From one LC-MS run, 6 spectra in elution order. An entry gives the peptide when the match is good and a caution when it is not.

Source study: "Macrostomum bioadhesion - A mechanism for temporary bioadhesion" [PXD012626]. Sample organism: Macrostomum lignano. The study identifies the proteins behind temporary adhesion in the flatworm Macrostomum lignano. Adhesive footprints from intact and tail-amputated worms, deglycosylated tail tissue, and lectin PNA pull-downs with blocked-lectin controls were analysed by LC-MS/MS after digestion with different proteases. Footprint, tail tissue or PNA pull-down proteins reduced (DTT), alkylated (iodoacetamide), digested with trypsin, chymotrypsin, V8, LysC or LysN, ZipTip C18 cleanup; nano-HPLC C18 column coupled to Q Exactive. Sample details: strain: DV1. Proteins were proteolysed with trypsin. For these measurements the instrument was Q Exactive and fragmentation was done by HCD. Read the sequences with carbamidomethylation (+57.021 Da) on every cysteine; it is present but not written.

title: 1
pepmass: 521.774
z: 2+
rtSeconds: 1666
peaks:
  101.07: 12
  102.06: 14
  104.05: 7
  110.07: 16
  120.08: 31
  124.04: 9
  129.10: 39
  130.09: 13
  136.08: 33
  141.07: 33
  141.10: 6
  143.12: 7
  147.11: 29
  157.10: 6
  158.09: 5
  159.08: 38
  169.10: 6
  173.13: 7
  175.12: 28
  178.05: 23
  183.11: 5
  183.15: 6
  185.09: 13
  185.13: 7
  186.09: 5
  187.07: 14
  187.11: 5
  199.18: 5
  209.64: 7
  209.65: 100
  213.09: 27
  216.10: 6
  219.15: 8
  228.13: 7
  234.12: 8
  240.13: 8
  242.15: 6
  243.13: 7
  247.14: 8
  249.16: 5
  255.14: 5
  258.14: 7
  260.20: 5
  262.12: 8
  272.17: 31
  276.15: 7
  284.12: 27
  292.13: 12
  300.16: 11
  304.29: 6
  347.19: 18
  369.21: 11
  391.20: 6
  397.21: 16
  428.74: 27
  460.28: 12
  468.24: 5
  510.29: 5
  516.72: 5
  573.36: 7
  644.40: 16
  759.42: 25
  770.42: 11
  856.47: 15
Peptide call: GEPDALIAEK
Match confidence: 99%
Theoretical neutral mass: 1041.5342 Da | Cleavages seen: 8 of 9 | Measured neutral mass: 1041.533 Da | Residues whose order the peaks leave open: G1-E2
Ions assigned: [(102.06, "Imm-E"), (129.10, "y1-H2O"), (130.09, "y1-NH3"), (147.11, "y1"), (159.08, "a2"), (187.07, "b2"), (258.14, "y2-H2O"), (276.15, "y2"), (284.12, "b3"), (300.16, "internal DAL"), (347.19, "y3"), (397.21, "internal PDAL"), (428.74, "y8++"), (460.28, "y4"), (510.29, "internal PDALI"), (573.36, "y5"), (644.40, "y6"), (759.42, "y7"), (856.47, "y8")]

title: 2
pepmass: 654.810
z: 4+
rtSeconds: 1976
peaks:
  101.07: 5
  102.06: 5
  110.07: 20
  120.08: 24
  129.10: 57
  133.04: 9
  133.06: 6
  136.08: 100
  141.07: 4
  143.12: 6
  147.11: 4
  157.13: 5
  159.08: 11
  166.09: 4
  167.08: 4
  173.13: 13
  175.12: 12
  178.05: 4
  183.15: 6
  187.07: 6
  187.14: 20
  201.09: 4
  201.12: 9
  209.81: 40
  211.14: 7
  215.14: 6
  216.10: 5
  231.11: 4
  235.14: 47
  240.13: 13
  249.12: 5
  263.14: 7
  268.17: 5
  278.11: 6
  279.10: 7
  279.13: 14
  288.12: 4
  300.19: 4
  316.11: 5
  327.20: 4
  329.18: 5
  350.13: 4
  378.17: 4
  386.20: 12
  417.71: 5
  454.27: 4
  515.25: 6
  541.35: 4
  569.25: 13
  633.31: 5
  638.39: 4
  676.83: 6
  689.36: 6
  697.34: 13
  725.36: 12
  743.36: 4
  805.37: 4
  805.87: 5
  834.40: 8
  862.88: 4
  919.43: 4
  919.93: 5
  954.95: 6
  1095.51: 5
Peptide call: VYDAEKAIDCPSGINFHKSCFR isolated at M+2
Match confidence: 99%
Theoretical neutral mass: 2613.2104 Da | Cleavages seen: 14 of 21 | Measured neutral mass: 2615.211 Da (M+2 peak) | Residues whose order the peaks leave open: V1-Y2, A4-K6, G13-I14, N15-F16, S19-F21
Ions assigned: [(102.06, "Imm-E"), (110.07, "Imm-H"), (120.08, "Imm-F"), (133.04, "Imm-C(cam)"), (136.08, "Imm-Y"), (159.08, "internal DA-CO"), (175.12, "y1"), (187.07, "internal DA"), (201.09, "internal AE"), (235.14, "a2"), (263.14, "b2"), (279.10, "internal YD"), (316.11, "internal DAE"), (329.18, "internal AEK"), (350.13, "internal YDA"), (378.17, "b3"), (417.71, "y6++"), (569.25, "y4"), (633.31, "y10++"), (676.83, "y11++"), (697.34, "y5"), (725.36, "y12++"), (805.37, "y13++"), (805.87, "y13++ iso1"), (834.40, "y6"), (862.88, "y14++"), (919.43, "y15++"), (919.93, "y15++ iso1"), (954.95, "y16++"), (1095.51, "y8")]

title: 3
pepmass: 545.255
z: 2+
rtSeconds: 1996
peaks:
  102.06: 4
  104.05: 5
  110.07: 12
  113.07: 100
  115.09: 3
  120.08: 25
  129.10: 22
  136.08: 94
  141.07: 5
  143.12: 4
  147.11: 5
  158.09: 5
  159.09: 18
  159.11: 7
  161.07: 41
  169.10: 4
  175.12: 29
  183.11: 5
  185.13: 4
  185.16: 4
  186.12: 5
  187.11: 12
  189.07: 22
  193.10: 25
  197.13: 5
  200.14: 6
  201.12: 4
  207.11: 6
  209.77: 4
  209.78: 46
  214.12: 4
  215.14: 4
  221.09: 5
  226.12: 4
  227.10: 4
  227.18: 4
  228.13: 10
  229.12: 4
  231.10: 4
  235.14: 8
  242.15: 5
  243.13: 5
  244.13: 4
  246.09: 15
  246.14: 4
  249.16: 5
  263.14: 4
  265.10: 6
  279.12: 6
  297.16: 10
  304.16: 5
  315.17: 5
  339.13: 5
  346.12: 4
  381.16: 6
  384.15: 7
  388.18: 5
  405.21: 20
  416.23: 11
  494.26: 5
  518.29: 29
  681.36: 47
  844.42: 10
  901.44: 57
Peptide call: GMGYYLTER
Match confidence: 99%
Theoretical neutral mass: 1088.4961 Da | Cleavages seen: 7 of 8 | Measured neutral mass: 1088.495 Da | Residues whose order the peaks leave open: G1-M2
Ions assigned: [(102.06, "Imm-E"), (104.05, "Imm-M"), (136.08, "Imm-Y"), (158.09, "y1-NH3"), (161.07, "a2"), (175.12, "y1"), (189.07, "b2"), (193.10, "internal GY-CO"), (197.13, "internal LT-H2O"), (215.14, "internal LT"), (221.09, "internal GY"), (231.10, "internal TE"), (246.09, "b3"), (304.16, "y2"), (384.15, "internal GYY"), (388.18, "y3-NH3"), (405.21, "y3"), (518.29, "y4"), (681.36, "y5"), (844.42, "y6"), (901.44, "y7")]

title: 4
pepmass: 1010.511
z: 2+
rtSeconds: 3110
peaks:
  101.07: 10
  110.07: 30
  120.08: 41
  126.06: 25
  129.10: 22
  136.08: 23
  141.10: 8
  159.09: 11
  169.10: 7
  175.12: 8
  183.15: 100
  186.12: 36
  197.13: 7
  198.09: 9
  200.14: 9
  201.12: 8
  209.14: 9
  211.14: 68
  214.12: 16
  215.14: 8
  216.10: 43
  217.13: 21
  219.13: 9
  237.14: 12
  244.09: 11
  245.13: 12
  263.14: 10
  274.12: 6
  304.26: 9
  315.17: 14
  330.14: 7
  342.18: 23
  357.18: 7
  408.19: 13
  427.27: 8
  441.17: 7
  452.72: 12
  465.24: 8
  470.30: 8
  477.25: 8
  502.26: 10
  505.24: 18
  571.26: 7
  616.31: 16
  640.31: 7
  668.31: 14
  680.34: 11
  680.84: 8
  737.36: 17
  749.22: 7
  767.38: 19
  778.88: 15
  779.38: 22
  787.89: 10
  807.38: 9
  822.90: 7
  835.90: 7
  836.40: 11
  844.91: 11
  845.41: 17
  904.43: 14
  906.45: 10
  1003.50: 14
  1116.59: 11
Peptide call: IPPFYYVHVLDQNTNVT
Match confidence: 40%
Measured neutral mass: 2019.007 Da
Ions assigned: [(101.07, "Imm-Q"), (110.07, "Imm-H"), (120.08, "Imm-F"), (136.08, "Imm-Y"), (183.15, "a2"), (201.12, "y2-H2O"), (211.14, "b2"), (219.13, "y2"), (315.17, "y3-H2O"), (330.14, "internal NTN"), (342.18, "internal PPF"), (357.18, "internal LDQ"), (408.19, "internal PFY"), (465.24, "internal HVLD"), (505.24, "internal PPFY"), (571.26, "internal PFYY"), (668.31, "internal PPFYY"), (767.38, "internal PPFYYV"), (807.38, "internal PFYYVH"), (835.90, "b14-NH3++"), (836.40, "b14-NH3++ iso1"), (904.43, "y8"), (1003.50, "y9"), (1116.59, "b9")]

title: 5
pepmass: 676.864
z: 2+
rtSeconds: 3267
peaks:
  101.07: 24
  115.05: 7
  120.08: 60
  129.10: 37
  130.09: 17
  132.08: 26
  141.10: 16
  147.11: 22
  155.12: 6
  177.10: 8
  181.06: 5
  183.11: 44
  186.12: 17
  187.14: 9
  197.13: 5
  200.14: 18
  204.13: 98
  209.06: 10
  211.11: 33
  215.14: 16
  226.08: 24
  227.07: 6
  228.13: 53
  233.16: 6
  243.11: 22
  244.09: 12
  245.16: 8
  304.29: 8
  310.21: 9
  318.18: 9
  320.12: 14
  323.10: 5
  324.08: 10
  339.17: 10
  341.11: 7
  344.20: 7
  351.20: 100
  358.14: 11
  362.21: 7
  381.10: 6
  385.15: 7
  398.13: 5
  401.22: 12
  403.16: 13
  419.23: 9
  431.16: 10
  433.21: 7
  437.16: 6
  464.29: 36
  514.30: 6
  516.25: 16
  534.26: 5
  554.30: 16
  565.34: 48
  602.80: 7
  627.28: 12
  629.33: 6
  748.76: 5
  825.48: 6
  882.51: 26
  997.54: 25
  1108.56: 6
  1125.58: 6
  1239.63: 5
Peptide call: INQDGFLTLFGK
Match confidence: 99%
Theoretical neutral mass: 1351.7136 Da | Cleavages seen: 10 of 11 | Measured neutral mass: 1351.713 Da | Residues whose order the peaks leave open: F6-L7
Ions assigned: [(101.07, "Imm-Q"), (120.08, "Imm-F"), (129.10, "y1-H2O"), (130.09, "y1-NH3"), (147.11, "y1"), (186.12, "y2-H2O"), (187.14, "internal LT-CO"), (197.13, "internal LT-H2O"), (200.14, "a2"), (204.13, "y2"), (211.11, "b2-NH3"), (215.14, "internal LT"), (228.13, "b2"), (243.11, "internal NQ"), (244.09, "internal QD"), (318.18, "internal GFL"), (320.12, "internal DGF"), (339.17, "b3-NH3"), (344.20, "internal FLT-H2O"), (351.20, "y3"), (358.14, "internal NQD"), (362.21, "internal FLT"), (419.23, "internal GFLT"), (433.21, "internal DGFL"), (464.29, "y4"), (554.30, "y10-H2O++"), (565.34, "y5"), (825.48, "y7"), (882.51, "y8"), (997.54, "y9"), (1108.56, "y10-NH3"), (1239.63, "y11")]

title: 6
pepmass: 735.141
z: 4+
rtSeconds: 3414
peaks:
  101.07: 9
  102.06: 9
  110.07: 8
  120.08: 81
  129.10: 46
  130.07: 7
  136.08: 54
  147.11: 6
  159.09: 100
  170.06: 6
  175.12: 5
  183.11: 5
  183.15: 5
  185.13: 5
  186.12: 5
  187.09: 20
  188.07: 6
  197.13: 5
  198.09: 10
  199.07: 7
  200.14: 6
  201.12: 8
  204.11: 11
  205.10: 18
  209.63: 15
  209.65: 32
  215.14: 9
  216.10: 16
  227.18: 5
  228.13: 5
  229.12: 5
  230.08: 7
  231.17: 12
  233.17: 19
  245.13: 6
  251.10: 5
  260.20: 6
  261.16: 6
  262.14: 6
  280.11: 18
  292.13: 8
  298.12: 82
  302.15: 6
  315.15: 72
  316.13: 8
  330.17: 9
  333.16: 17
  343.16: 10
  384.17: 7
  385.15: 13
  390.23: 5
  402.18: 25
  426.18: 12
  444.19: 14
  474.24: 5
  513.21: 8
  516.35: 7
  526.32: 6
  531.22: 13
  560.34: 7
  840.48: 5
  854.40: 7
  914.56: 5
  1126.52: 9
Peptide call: LFGKWNLDDVQVSDIALADYIAVKDK isolated at M+1
Match confidence: 30%
Measured neutral mass: 2936.535 Da (M+1 peak)
Ions assigned: [(101.07, "Imm-Q"), (120.08, "Imm-F"), (129.10, "y1-H2O"), (136.08, "Imm-Y"), (147.11, "y1"), (159.09, "Imm-W"), (233.17, "a2"), (261.16, "b2"), (262.14, "y2"), (343.16, "internal NLD"), (390.23, "y3"), (560.34, "y5")]